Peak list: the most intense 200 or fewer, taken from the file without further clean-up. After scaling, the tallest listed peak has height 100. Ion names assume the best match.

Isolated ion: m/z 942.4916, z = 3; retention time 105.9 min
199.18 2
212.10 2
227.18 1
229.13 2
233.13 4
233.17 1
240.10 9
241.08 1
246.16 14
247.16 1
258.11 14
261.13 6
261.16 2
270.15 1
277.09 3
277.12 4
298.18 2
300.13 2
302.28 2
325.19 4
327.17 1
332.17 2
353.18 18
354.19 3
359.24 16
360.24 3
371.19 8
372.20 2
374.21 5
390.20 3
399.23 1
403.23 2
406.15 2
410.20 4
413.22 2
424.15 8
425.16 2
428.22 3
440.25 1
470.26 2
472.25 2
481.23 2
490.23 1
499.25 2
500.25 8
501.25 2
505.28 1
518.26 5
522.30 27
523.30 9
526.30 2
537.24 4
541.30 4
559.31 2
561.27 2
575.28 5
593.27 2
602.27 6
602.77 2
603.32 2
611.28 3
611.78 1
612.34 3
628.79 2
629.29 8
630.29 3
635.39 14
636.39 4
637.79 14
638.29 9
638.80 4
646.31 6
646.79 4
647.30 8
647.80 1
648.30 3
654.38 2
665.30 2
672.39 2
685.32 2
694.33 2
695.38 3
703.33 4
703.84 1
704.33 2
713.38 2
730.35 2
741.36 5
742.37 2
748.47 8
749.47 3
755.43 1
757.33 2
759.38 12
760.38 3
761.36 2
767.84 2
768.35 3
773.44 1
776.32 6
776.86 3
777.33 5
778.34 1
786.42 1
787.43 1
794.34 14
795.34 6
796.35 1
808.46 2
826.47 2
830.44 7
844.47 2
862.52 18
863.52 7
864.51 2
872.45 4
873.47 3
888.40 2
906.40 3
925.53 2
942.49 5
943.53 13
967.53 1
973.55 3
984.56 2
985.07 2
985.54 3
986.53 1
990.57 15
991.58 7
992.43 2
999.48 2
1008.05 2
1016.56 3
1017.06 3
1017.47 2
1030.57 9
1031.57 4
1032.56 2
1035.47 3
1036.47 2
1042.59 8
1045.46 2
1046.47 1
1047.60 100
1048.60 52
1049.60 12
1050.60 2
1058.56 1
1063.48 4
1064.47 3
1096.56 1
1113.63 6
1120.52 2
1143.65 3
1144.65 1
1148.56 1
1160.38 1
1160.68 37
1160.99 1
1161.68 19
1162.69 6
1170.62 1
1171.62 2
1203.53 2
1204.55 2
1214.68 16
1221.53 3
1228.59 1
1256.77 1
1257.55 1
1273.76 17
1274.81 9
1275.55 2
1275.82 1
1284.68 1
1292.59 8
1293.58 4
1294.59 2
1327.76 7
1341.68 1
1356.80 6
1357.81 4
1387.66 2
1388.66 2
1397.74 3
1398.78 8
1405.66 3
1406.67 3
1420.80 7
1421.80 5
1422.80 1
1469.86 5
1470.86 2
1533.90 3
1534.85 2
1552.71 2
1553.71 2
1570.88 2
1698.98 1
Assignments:
y2 246.16
y3 359.24
y4 522.30
y5 635.39
y6 748.47
y7 862.52
y8 990.57
y9 1047.60
y10 1160.68
y11 1273.76
y12 1420.80
y19++ 1016.56
y23++ 1284.68
b2 258.11
b3 371.19
b4 518.26
b5 647.30
b6 794.34
b8 992.43
b9 1063.48
b12 1292.59
b13 1405.66
b14 1552.71
y2-NH3 229.13
y4-NH3 505.28
y8-NH3 973.55
y9-NH3 1030.57
y10-NH3 1143.65
y12-CH4SO 1356.80
y16-CH4SO 1698.98
y19-NH3++ 1008.05
b2-H2O 240.10
b2-NH3 241.08
b3-H2O 353.18
b4-H2O 500.25
b5-H2O 629.29
b6-CH4SO 730.35
b6-H2O 776.32
b9-CH4SO 999.48
b9-H2O 1045.46
b11-H2O 1203.53
b12-CH4SO 1228.59
b12-NH3 1275.55
b13-H2O 1387.66
parent+++ 942.49
internal LL-CO 199.18
internal LL 227.18
internal LM[Oxidation]-CO 233.13
internal LF-CO 233.17
internal LM[Oxidation] 261.13
internal LF 261.16
internal PTA 270.15
internal EM[Oxidation] 277.09
internal FE 277.12
internal GQN 300.13
internal PTAG 327.17
internal ALM[Oxidation] 332.17
internal LM[Oxidation]L 374.21
internal FEM[Oxidation]-H2O 406.15
internal LGQN 413.22
internal FEM[Oxidation] 424.15
internal PTAGT 428.22
internal PTAGTA 499.25
internal LFEM[Oxidation] 537.24
y2 M+1 247.16
b3-H2O M+1 354.19
y3 M+1 360.24
b3 M+1 372.20
internal FEM[Oxidation] M+1 425.16
b4-H2O M+1 501.25
y4 M+1 523.30
b5-H2O M+1 630.29
y5 M+1 636.39
b5 M+1 648.30
b6-H2O M+1 777.33
b6-H2O M+2 778.34
b6 M+1 795.34
b6 M+2 796.35
y7 M+1 863.52
y8 M+1 991.58
y19++ M+1 1017.06
y9-NH3 M+1 1031.57
y9-NH3 M+2 1032.56
b9-H2O M+1 1046.47
y9 M+1 1048.60
y9 M+2 1049.60
y9 M+3 1050.60
b9 M+1 1064.47
y10-NH3 M+1 1144.65
y10 M+1 1161.68
y10 M+2 1162.69
b12 M+1 1293.58
b12 M+2 1294.59
y12-CH4SO M+1 1357.81
b13-H2O M+1 1388.66
b13 M+1 1406.67
y12 M+1 1421.80
y12 M+2 1422.80
b14 M+1 1553.71
ID: EQLFEM[Oxidation]PTAGTALM[Oxidation]LLGQNLLYLAR (prob. 0.99)
Calculated mass: 2824.4503 Da; Mass error: +0.9 ppm; Share of listed intensity explained: 69%; Bond coverage: 19 of 24; Measured neutral mass: 2824.453 Da; Order not shown by the fragments: E1-Q2, P7-T8, G10-A12, A24-R25

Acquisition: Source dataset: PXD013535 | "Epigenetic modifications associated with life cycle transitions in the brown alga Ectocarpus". Organism(s): Ectocarpus siliculosus. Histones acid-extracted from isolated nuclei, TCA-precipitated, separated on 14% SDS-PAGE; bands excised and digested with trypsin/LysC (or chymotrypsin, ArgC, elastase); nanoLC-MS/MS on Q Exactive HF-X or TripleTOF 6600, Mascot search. Recorded for this sample: strain: Ec32; material: histones from isolated nuclei; extract: acid-extracted histones, SDS-PAGE gel band, protease digest. The protease here was trypsin. Instrument used: Q Exactive HF-X. Fragmentation used: HCD.